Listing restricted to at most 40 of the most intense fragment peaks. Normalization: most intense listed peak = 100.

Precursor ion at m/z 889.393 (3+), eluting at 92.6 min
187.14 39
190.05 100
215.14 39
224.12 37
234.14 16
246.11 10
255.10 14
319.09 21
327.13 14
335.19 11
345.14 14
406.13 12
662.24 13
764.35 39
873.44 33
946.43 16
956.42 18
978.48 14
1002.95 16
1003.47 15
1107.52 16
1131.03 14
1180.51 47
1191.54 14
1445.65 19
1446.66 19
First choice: (ac)-M(ox)ESQQLSNYPHISHGSAC(mmts)ASVTSK (probable)
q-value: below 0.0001
Measured neutral mass: 2665.157 Da
Order not shown by the fragments: S7-Y9, P10-I12, S13-H14, G15-V21, S23-K24
Fragment ions:
187.14 39 unknown
190.05 100 b1
215.14 39 unknown
224.12 37 unknown
234.14 16 y2
246.11 10 unknown
255.10 14 b2-64
319.09 21 b2
327.13 14 internal-ESQ-18
335.19 11 y3
345.14 14 internal-ESQ
406.13 12 b3
662.24 13 b5
764.35 39 y15^2
873.44 33 unknown
946.43 16 y18^2
956.42 18 y10
978.48 14 unknown
1002.95 16 y19^2
1003.47 15 unknown
1107.52 16 unknown
1131.03 14 y21^2
1180.51 47 y12
1191.54 14 unknown
1445.65 19 unknown
1446.66 19 unknown

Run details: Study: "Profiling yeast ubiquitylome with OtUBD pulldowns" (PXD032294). The sample was taken from Saccharomyces cerevisiae. The sample: material: whole cell lysate, affinity pulldown eluate; medium: YPD; time: mid-exponential phase. Peptides were generated by digestion with trypsin. Acquisition instrument: Q Exactive.